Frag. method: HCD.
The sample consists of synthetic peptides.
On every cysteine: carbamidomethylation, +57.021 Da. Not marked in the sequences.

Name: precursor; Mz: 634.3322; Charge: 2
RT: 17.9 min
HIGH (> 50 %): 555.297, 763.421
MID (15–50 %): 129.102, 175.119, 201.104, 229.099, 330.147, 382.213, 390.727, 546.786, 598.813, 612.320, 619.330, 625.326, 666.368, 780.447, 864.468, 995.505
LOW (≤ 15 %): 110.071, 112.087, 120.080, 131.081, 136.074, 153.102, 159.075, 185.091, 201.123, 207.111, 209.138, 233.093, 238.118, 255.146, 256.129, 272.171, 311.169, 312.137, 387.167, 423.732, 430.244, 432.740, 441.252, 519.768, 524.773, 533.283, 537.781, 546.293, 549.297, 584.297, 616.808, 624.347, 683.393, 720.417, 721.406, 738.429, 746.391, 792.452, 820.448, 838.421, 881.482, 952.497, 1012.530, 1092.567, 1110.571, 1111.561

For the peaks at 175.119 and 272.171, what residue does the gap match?
gap=97.052; residue=proline (P); residue mass=97.053

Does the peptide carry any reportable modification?
Negative.

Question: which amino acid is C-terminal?
Arginine, written R.

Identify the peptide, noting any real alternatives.
ASPMTPPRASPR
Probability: 0.99

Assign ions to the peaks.
763.421  y7-NH3
555.297  y10^2+
625.326  precursor-H2O^2+
330.147  PMT internal
175.119  y1
864.468  y8-NH3
390.727  y7^2+
229.099  PM internal
382.213  y7-NH3^2+
780.447  y7
201.104  PM-CO internal
598.813  y11^2+
666.368  y6-NH3
546.786  y10-NH3^2+
995.505  y9-NH3
238.118  b3-H2O
312.137  PMT-H2O internal
256.129  b3
272.171  y2
1092.567  y10-NH3
112.087  immonium R-NH3
441.252  y8^2+
430.244  y4
255.146  y2-NH3
131.081  a2
159.075  b2
233.093  MT internal
838.421  b8
185.091  SP internal
1012.530  y9
387.167  b4
683.393  y6
546.293  y10-H2O^2+
432.740  y8-NH3^2+

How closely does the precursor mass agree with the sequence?
m/z calculated: 634.3324. Resulting error: -0.3 ppm.